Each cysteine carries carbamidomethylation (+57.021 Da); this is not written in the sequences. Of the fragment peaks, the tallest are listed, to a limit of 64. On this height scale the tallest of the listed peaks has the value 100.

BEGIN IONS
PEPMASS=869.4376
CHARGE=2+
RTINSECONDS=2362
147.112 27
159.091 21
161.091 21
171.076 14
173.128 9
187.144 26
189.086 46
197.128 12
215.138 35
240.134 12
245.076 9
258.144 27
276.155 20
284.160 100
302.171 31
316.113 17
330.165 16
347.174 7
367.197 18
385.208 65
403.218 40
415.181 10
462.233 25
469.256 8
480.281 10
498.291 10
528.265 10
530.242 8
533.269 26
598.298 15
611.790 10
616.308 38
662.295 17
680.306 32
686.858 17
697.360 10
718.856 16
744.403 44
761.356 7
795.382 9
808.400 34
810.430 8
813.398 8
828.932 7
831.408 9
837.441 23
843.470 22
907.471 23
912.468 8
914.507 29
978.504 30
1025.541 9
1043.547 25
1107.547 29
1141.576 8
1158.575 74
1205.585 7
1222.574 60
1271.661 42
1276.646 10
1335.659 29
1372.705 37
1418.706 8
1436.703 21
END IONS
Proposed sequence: TSLTLDEAVKM[+15.9949]AWEK (99%)
Modifications: oxidation on M11; Calculated mass: 1736.8655 Da; Precursor mass error: -2.8 ppm; Explained intensity: 89%; Cleavages seen: 13 of 14; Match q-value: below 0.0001; Protein match: Outer membrane efflux protein (Fjoh_4902, A5FA64); Position in protein: 25-39; Measured neutral mass: 1736.861 Da; Stretches of unproven order: T1-S2
Fragment annotation: 147.112: y_1 | 276.155: y_2 | 462.233: y_3 | 533.269: y_4 | 680.306: y_5 | 808.400: y_6 | 907.471: y_7 | 978.504: y_8 | 1107.547: y_9 | 1222.574: y_10 | 611.790: y_10^2+ | 1335.659: y_11 | 1436.703: y_12 | 718.856: y_12^2+ | 189.086: b_2 | 302.171: b_3 | 403.218: b_4 | 831.408: b_8 | 1276.646: b_12 | 258.144: y_2-18 | 616.308: y_5-64 | 662.295: y_5-18 | 744.403: y_6-64 | 843.470: y_7-64 | 914.507: y_8-64 | 1043.547: y_9-64 | 1158.575: y_10-64 | 1271.661: y_11-64 | 1372.705: y_12-64 | 1418.706: y_12-18 | 686.858: y_12-64^2+ | 171.076: b_2-18 | 284.160: b_3-18 | 385.208: b_4-18 | 498.291: b_5-18 | 813.398: b_8-18 | 912.468: b_9-18 | 161.091: a_2 | 837.441: p-64^2+ | 187.144: LT-28 internal | 197.128: LT-18 internal | 215.138: LT internal | 245.076: DE internal | 316.113: DEA internal | 330.165: TLD internal | 347.174: KM[+15.9949]A internal | 415.181: DEAV internal | 159.091: immonium W

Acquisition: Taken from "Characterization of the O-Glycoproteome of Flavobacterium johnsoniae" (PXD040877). Organism(s): Flavobacterium johnsoniae UW101. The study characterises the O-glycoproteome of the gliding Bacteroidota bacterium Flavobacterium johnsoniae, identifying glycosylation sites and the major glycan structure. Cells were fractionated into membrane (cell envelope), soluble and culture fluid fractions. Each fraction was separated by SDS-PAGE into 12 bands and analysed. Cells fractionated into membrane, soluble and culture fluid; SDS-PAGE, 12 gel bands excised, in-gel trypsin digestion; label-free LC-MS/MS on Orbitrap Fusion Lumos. Sample details: strain: UW101; extract: SDS-PAGE gel bands, trypsin digest. Protein digestion was performed with trypsin. The peptides were measured on Orbitrap Fusion Lumos.